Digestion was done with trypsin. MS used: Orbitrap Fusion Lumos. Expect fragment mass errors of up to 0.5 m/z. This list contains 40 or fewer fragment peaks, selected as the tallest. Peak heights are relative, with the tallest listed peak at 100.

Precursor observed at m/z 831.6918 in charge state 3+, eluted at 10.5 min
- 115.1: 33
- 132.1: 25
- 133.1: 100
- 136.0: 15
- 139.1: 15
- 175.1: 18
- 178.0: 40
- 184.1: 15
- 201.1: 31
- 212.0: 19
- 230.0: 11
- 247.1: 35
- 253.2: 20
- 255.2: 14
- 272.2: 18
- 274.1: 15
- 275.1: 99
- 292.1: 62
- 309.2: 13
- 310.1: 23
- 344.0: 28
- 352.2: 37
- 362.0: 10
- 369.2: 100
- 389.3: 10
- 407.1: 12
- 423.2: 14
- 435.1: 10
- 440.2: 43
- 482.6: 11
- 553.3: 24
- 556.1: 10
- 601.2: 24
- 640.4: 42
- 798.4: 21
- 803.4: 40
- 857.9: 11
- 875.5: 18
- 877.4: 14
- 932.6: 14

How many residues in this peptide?
Its length is 22 residues.

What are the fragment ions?
175.1 -> y1 | 272.2 -> y2 | 369.2 -> y3 | 440.2 -> y4 | 553.3 -> y5 | 640.4 -> y6 | 803.4 -> y7 | 932.6 -> y8 | 798.4 -> y13++ | 875.5 -> y15++ | 115.1 -> b2 | 275.1 -> b3 | 435.1 -> b4 | 255.2 -> y2-NH3 | 352.2 -> y3-NH3 | 423.2 -> y4-NH3 | 247.1 -> a3 | 407.1 -> a4 | 601.2 -> a6 | 136.0 -> Imm-Y

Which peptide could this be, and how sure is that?
#1 GGC[Carbamidomethyl]C[Carbamidomethyl]PPDGPHFESYEYSLAPPR (almost certain)

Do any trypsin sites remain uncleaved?
Zero.

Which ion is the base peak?
For m/z 369.2, the assignment is y3: the last 3 residues (PPR), charge 1+.

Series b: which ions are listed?
b2, b3 and b4.